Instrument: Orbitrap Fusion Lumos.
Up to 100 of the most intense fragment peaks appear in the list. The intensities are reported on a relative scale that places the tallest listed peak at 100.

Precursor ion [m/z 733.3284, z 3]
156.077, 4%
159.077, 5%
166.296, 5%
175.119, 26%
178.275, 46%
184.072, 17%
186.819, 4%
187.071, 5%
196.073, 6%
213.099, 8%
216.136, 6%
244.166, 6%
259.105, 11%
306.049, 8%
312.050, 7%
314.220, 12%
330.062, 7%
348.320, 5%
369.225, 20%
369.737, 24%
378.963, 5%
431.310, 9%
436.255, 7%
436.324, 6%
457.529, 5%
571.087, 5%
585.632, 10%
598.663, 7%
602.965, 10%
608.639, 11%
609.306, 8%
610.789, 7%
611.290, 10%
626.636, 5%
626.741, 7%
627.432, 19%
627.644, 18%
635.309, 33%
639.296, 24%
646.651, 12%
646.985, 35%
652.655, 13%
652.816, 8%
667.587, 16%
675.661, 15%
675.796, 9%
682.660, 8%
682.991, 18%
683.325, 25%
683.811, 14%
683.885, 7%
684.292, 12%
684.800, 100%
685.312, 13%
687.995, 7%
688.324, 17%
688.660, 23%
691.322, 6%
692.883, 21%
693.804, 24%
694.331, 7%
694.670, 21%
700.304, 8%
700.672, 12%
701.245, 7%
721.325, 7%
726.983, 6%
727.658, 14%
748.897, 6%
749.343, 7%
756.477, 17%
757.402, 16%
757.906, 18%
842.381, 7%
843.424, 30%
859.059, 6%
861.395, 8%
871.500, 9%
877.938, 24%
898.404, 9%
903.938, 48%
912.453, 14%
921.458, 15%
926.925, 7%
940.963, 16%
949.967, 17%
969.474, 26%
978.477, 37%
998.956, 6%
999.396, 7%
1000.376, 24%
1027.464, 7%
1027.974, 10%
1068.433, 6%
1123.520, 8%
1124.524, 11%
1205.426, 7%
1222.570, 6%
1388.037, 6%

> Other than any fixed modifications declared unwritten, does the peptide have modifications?
Yes. Mods: phosphorylation on S6.

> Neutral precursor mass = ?
2196.963 Da, i.e. (m/z − 1.00728) × 3.

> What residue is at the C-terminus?
Arginine, i.e. R.

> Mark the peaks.
y1 at 175.119; y3 at 431.310; y5 at 627.432; y5++ at 314.220; y6 at 756.477; y7 at 871.500; y7++ at 436.255; y11++ at 692.883; y12++ at 757.402; y14++ at 843.424; y15++ at 926.925; y17++ at 998.956; y18++ at 1027.464; y18+++ at 685.312; b4 at 259.105; y6-H2O++ at 369.737; y12-NH3++ at 748.897; y15-H3PO4++ at 877.938; y16-H3PO4++ at 921.458; y17-H3PO4++ at 949.967; y18-H3PO4++ at 978.477; b3-H2O at 184.072; p-H3PO4+++ at 700.672; p-NH3+++ at 727.658; y12++ isotope at 757.906; y18++ isotope at 1027.974

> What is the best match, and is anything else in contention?
GSGGSS[Phospho]GDELREDDEPVKKR
Reliability: confident